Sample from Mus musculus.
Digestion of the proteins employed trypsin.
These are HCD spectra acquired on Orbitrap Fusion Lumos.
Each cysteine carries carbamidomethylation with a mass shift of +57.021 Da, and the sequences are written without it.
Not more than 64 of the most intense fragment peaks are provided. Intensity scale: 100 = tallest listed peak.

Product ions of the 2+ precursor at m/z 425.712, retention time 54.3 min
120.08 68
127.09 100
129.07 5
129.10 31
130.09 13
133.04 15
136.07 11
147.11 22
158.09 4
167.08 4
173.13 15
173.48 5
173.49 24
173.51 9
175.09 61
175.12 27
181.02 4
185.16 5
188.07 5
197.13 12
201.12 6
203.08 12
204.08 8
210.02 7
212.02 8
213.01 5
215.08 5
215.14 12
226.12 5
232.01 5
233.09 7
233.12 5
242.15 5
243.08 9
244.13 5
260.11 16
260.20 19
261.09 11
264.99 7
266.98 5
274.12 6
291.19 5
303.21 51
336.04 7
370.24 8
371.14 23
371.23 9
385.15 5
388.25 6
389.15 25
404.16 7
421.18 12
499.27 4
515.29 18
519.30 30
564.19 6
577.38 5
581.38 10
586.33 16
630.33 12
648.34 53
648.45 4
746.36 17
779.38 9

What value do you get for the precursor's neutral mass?
849.409 Da [(m/z − 1.00728) × 2].

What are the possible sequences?
AMEMQIK (99%)

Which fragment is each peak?
147.11	y1 +K
260.20	y2 +I
388.25	y3 +Q
519.30	y4 +M
648.34	y5 +E
779.38	y6 +M
203.08	b2 +AM
129.10	y1-H2O
130.09	y1-NH3
370.24	y3-H2O
371.23	y3-NH3
630.33	y5-H2O
175.09	a2
371.14	int. EMQ-H2O
389.15	int. EMQ